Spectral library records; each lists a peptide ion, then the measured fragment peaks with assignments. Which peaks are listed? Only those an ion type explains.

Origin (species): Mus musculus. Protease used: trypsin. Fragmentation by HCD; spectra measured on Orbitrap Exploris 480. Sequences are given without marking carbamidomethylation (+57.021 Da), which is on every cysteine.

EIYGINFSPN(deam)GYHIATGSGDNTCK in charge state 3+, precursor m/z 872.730
110.072   9 = imm. H
120.081   28 = imm. F
136.076   58 = imm. Y
147.114   15 = y1+
215.139   79 = a2+
221.091   10 = internal YG
225.123   9 = b2-H2O+
243.135   48 = b2+
262.118   14 = internal NF
388.185   27 = b3-H2O+
445.211   32 = b4-H2O+
463.219   29 = b4+
522.242   15 = y4+
683.312   8 = internal PN(deam)GYHI
740.824   23 = y14++
819.403   11 = b7-H2O+
837.854   12 = y16-H2O++
838.344   32 = y8+
846.868   85 = y16++
881.386   16 = y17-H2O++
890.381   65 = y17++
939.384   22 = y9+
963.921   33 = y18++
1010.424   55 = y10+
1012.429   26 = y19-NH3++
1020.947   100 = y19++
1077.490   9 = y20++
1078.000   20 = y20++ isotope
1106.005   39 = y21++
1106.495   58 = y11-NH3+
1123.506   29 = y11+
1187.535   24 = y22++
1260.549   15 = y12+
1480.643   11 = y14+
1692.721   25 = y16+
Chance of being right: 95%

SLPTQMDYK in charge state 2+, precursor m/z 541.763
129.102   70 = y1-H2O+
130.087   14 = y1-NH3+
136.076   35 = imm. Y
147.113   34 = y1+
173.129   100 = a2+
201.124   33 = b2+
310.177   32 = y2+
441.706   59 = y7++
556.244   9 = y4+
573.234   27 = internal PTQMD
684.302   12 = y5+
785.350   28 = y6+
882.403   56 = y7+
Chance of being right: 99%

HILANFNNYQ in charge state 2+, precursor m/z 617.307
110.071   32 = imm. H
120.081   35 = imm. F
130.050   43 = y1-NH3+
136.076   100 = imm. Y
147.076   86 = y1+
223.156   25 = a2+
251.150   35 = b2+
310.140   43 = y2+
346.222   14 = b3-H2O+
364.235   16 = b3+
435.271   19 = b4+
454.225   11 = b8-NH3++
462.739   13 = b8++
549.316   39 = b5+
696.384   24 = b6+
810.425   23 = b7+
924.470   50 = b8+
1087.533   15 = b9+
Chance of being right: 99%

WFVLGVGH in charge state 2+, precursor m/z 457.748
110.071   22 = imm. H
120.081   26 = imm. F
156.077   85 = y1+
159.092   84 = imm. W
185.165   7 = internal VL-CO
195.088   9 = y2-H2O+
213.099   100 = y2+
213.160   5 = internal VL
219.149   4 = internal FV-CO
247.145   4 = internal FV
270.182   6 = internal VLG
306.161   72 = a2+
312.168   15 = y3+
327.202   4 = internal LGVG
334.155   40 = b2+
369.188   48 = y4+
417.247   4 = internal FVLG
433.223   10 = b3+
449.236   19 = p-NH3++
482.272   53 = y5+
581.341   61 = y6+
728.408   33 = y7+
Chance of being right: 99%

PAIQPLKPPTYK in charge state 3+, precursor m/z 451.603
129.102   100 = y1-H2O+
130.086   16 = y1-NH3+
136.075   22 = imm. Y
141.103   25 = a2+
147.113   33 = y1+
169.097   23 = b2+
282.183   14 = b3+
303.171   21 = y5++
410.241   33 = b4+
472.288   11 = y8++
490.265   11 = b5-NH3+
508.281   14 = y4+
527.801   21 = y9-NH3++
605.329   61 = y5+
733.433   11 = y6+
943.556   25 = y8+
Chance of being right: 99%